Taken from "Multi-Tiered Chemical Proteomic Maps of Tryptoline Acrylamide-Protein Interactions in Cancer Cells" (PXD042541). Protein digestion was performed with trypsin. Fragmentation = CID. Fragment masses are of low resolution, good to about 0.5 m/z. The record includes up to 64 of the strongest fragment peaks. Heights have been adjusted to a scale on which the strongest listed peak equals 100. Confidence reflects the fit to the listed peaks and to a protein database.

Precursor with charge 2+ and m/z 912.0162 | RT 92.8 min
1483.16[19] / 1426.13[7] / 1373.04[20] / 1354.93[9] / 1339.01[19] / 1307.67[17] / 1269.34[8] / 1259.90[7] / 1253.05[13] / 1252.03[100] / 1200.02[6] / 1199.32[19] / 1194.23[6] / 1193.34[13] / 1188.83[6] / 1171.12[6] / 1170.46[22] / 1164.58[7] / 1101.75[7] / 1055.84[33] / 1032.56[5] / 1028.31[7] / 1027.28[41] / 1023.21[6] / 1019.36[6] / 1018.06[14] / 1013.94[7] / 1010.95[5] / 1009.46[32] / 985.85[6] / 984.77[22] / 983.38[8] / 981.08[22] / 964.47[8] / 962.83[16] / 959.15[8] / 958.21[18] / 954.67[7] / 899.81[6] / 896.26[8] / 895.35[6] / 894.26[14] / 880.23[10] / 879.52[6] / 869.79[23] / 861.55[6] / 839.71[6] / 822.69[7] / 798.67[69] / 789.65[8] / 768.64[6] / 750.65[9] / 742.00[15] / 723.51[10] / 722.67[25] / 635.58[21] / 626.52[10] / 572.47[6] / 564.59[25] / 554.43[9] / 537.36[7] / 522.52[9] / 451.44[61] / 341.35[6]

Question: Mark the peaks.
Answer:
m/z 1252.03: y9
m/z 798.67: y13++
m/z 451.44: y1
m/z 1055.84: y7
m/z 564.59: y2
m/z 722.67: y4
m/z 869.79: y5
m/z 984.77: y6
m/z 635.58: y3
m/z 1373.04: b14
m/z 1339.01: y10
m/z 1483.16: y12
m/z 742.00: y12++
m/z 1253.05: y9 M+1
m/z 723.51: y4 M+1
m/z 626.52: y9++
m/z 1354.93: b14-H2O
m/z 554.43: b6-H2O
m/z 750.65: b8-H2O
m/z 789.65: y13-H2O++
m/z 1101.75: b11
m/z 1426.13: y11
m/z 954.67: b10
m/z 1259.90: b13
m/z 822.69: b9-NH3
m/z 572.47: b6
m/z 1188.83: b12
m/z 839.71: b9
m/z 985.85: y6 M+1
m/z 768.64: b8
m/z 341.35: b3

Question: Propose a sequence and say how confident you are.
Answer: NIIGSSPVADFSAIK(+304.21)
Posterior probability: 99%

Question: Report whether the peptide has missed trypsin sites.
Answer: None present.

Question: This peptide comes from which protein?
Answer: Epidermal growth factor receptor substrate 15 (EPS15, P42566), residues 319 to 333.